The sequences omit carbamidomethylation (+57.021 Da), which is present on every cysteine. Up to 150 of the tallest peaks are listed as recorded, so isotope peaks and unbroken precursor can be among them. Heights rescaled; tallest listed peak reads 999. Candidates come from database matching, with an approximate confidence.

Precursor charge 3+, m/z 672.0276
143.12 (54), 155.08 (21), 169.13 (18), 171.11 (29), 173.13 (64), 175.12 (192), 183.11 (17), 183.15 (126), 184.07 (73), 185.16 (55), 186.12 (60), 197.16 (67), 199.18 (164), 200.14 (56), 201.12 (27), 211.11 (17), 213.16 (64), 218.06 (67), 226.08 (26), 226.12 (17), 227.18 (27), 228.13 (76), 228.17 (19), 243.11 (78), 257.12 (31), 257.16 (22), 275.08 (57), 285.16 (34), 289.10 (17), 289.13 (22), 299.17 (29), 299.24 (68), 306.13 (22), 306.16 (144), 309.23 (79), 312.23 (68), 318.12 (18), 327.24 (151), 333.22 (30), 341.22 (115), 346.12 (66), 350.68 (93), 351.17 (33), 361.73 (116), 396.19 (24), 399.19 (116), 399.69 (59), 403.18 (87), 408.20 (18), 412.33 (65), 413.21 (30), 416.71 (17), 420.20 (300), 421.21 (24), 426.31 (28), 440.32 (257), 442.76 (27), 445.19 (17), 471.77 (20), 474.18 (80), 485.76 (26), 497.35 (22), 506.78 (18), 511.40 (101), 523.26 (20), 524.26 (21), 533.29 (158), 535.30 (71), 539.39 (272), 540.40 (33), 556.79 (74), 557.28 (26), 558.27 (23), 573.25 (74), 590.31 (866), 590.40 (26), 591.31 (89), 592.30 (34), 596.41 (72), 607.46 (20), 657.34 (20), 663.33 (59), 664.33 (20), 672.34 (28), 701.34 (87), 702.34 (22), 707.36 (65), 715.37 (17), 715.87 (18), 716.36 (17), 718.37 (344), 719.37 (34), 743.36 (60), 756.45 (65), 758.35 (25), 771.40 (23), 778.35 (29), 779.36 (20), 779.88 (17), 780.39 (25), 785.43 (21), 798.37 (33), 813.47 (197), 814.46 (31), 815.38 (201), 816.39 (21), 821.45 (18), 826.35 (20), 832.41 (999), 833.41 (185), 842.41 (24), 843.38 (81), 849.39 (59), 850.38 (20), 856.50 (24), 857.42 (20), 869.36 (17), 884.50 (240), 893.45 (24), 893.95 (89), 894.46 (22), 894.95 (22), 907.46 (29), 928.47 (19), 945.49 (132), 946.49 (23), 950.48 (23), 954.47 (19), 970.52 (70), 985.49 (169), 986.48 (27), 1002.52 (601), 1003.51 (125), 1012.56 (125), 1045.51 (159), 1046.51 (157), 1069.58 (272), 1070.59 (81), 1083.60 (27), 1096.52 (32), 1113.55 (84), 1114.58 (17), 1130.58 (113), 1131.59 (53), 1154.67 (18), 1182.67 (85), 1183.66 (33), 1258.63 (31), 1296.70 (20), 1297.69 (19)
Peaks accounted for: y1 +R = 175.12, y2 +M = 306.16, y3 +N = 420.20, y4 +L = 533.29, y5 +G = 590.31, y6 +Q = 718.37, y7 +N = 832.41, y7^2+ = 416.71, y8 +L = 945.49, y9 +G = 1002.52, y10 +Q = 1130.58, y12 +GA = 1258.63, y17^2+ = 893.95, b2 +KV = 228.17, b3 +V = 327.24, b4 +I = 440.32, b5 +V = 539.39, b6 +G = 596.41, b7 +C = 756.45, b8 +G = 813.47, b9 +A = 884.50, b9^2+ = 442.76, b10 +Q = 1012.56, b10^2+ = 506.78, b11 +G = 1069.58, b11^2+ = 535.30, b12 +L = 1182.67, b13 +N = 1296.70, y2-NH3 = 289.13, y3-NH3 = 403.18, y6-NH3 = 701.34, y6-NH3^2+ = 351.17, y7-NH3 = 815.38, y7-NH3^2+ = 408.20, y8-NH3 = 928.47, y9-NH3 = 985.49, y10-NH3 = 1113.55, b3-H2O = 309.23, a3 = 299.24, a4 = 412.33, a5 = 511.40, a9 = 856.50, a12 = 1154.67, internal GL-CO = 143.12, internal GL = 171.11, internal VI-CO = 185.16, internal LN-CO = 200.14, internal VI = 213.16, internal GC = 218.06, internal LN = 228.13, internal NQ = 243.11, internal GAQ = 257.12, internal GCG = 275.08, internal GLN = 285.16, internal CGA = 289.10, internal QGL = 299.17, internal VVI = 312.23, internal GCGA = 346.12, internal QGLN = 413.21, y3 13C = 421.21, b5 13C = 540.40, y5 13C = 591.31, y6-NH3 13C = 702.34, y6 13C = 719.37, b8 13C = 814.46, y7-NH3 13C = 816.39, y7 13C = 833.41, y17^2+ 13C = 894.46, y17^2+ 13C2 = 894.95, y9 13C = 1003.51, b11 13C = 1070.59, y10 13C = 1131.59
Sequences that fit:
  KVVIVGCGAQGLNQGLNMR, probability 99%
PTMs: only the fixed ones
Precursor error: -0.1 ppm
Bond coverage: 17 of 18
Source protein: Ketol-acid reductoisomerase (NADP(+)) (ilvC, P58256)
Location: 39-57
Protein's organism: Escherichia coli
Neutral mass: 2013.061 Da

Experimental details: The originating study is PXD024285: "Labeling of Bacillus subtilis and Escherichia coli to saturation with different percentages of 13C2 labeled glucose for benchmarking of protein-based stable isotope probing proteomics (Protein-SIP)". Organisms in this study: Escherichia coli and Bacillus subtilis subsp. subtilis 6051-HGW. Sample details: strain: K12; material: cells; medium: M9 minimal medium with glucose; treatment: glucose-2-13C labeling; dose: 0% 13C2 glucose (natural abundance). Proteolytic enzyme: trypsin. Spectra were recorded on Q Exactive Plus using HCD fragmentation.